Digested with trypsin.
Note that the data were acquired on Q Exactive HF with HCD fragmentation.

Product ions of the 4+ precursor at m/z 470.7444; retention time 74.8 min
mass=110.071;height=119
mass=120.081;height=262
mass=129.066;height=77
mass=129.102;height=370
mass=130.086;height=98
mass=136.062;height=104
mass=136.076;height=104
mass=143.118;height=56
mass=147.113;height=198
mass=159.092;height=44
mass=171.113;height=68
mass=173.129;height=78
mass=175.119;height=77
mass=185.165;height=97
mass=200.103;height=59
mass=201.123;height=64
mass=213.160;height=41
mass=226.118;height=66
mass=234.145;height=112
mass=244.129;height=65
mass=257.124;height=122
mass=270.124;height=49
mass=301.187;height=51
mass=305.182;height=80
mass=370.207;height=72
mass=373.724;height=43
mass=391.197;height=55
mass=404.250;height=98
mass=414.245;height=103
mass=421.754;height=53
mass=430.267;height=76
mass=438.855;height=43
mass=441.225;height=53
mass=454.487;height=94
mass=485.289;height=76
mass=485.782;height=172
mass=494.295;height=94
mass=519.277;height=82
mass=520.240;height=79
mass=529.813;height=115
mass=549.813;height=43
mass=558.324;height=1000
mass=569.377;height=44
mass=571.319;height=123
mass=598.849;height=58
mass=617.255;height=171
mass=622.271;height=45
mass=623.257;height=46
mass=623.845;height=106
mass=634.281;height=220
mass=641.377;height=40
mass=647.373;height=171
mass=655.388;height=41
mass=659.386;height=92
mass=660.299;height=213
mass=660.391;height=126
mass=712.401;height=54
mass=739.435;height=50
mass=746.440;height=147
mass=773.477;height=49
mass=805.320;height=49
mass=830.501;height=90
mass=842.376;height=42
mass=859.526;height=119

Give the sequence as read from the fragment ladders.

In neutral form, the 4+ precursor at m/z 470.7444 has a mass of 1878.948 Da.

y ladder, starting at 19.018 for water plus a proton, read from the C-terminus:
y1 147.113: +128.095 = K
y2 234.145: +87.032 = S
y3 305.182: +71.037 = A
y4 404.250: +99.068 = V
y5 519.277: +115.027 = D
y6 647.373: +128.096 = K
y7 746.440: +99.067 = V
y8 859.526: +113.086 = L/I
Subtracting the last y ion from MH+: 1020.43 = a gap (residues unknown)

In the b series, reading runs from the N-terminus and begins at a proton (1.007):
b2 244.129: +243.122 = a gap that may be D + K, or R + S (this step gives no order)
b3 391.197: +147.068 = F
b4 520.240: +129.043 = E
b5 634.281: +114.041 = N

Between the cleavages of b 634.281 and y 859.526, by the precursor mass: 387.16 = a gap (residues unknown)

Together the steps give (243.122 Da)FEN(387.16 Da)LVKDVASK, with each open stretch written as its mass. L = Leu or Ile.

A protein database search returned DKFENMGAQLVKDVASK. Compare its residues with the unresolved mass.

Gap 243.122 -> DK (243.122)
Gap 387.16 -> MGAQ (387.158)
Calculated mass 1878.951 Da; observed 1878.948 Da.

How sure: near certain, 99%
Ions assigned: 120.08 is imm F | 129.07 is internal-GA | 129.10 is y1-H2O | 130.09 is y1-NH3 | 143.12 is internal-VA-CO | 147.11 is y1 | 171.11 is internal-VA | 185.17 is internal-LV-CO | 200.10 is internal-AQ | 213.16 is internal-LV | 226.12 is b2-H2O | 234.15 is y2 | 244.13 is b2 | 257.12 is internal-GAQ | 305.18 is y3 | 370.21 is internal-GAQL | 373.72 is y7++ | 391.20 is b3 | 404.25 is y4 | 421.75 is y8-NH3++ | 430.27 is y8++ | 485.29 is y9-H2O++ | 485.78 is y9-NH3++ | 494.30 is y9++ | 519.28 is y5 | 520.24 is b4 | 529.81 is y10++ | 549.81 is y11-NH3++ | 558.32 is y11++ | 617.26 is b5-NH3 | 623.85 is y12++ | 634.28 is b5 | 647.37 is y6 | 746.44 is y7 | 805.32 is b7-NH3 | 859.53 is y8